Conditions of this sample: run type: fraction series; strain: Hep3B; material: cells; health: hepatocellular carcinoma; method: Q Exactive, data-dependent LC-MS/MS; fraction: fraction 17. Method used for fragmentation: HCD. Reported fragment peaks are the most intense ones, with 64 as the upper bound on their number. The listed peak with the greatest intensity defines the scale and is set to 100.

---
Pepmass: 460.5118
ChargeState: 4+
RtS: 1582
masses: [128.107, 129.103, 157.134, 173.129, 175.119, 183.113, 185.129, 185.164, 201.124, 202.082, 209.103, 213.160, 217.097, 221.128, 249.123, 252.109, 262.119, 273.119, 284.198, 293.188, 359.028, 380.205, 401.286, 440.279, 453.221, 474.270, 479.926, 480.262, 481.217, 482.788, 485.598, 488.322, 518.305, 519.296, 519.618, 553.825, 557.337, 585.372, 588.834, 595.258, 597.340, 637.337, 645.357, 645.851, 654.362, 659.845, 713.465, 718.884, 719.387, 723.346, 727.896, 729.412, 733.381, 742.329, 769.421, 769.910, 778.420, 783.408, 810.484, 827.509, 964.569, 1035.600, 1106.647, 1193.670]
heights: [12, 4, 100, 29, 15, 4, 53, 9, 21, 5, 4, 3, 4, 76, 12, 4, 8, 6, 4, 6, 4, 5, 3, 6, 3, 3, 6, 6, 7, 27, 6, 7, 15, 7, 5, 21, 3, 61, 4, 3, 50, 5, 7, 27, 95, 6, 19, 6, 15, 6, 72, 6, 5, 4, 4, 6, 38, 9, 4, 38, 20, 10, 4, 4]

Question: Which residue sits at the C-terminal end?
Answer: R, arginine.

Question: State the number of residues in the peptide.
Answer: Residues: 17.

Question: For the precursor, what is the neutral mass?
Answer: A neutral mass of 1838.018 Da follows from (m/z − 1.00728) × 4.

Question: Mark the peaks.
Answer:
y1: 175.119
y3: 401.286
y4: 488.322
y5: 585.372
y5 2+: 293.188
y6: 713.465
y7: 827.509
y8: 964.569
y8 2+: 482.788
y9: 1035.600
y9 2+: 518.305
y10: 1106.647
y10 2+: 553.825
y11: 1193.670
y11 2+: 597.340
y12 2+: 654.362
y13 2+: 727.896
y13 3+: 485.598
y14 2+: 778.420
b2: 185.129
b3: 284.198
b7: 733.381
y7-NH3: 810.484
y8-NH3 2+: 474.270
y12-H2O 2+: 645.357
y12-NH3 2+: 645.851
y13-H2O 2+: 718.884
y13-NH3 2+: 719.387
y14-H2O 2+: 769.421
y14-NH3 2+: 769.910
a2: 157.134
int. VT-CO: 173.129
int. VT-H2O: 183.113
int. LV-CO: 185.164
int. VT: 201.124
int. NS: 202.082
int. AH: 209.103
int. LV: 213.160
int. TF-CO: 221.128
int. TF: 249.123
int. HN: 252.109
int. FN: 262.119
int. NSA: 273.119
int. HNK: 380.205

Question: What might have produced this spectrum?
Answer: ALVTFNSAAHNKPSLIR
Match confidence: near certain

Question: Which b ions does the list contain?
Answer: b2, b3 and b7.

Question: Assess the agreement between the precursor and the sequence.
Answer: The calculated m/z comes out at 460.5113, for an error of +1.0 ppm.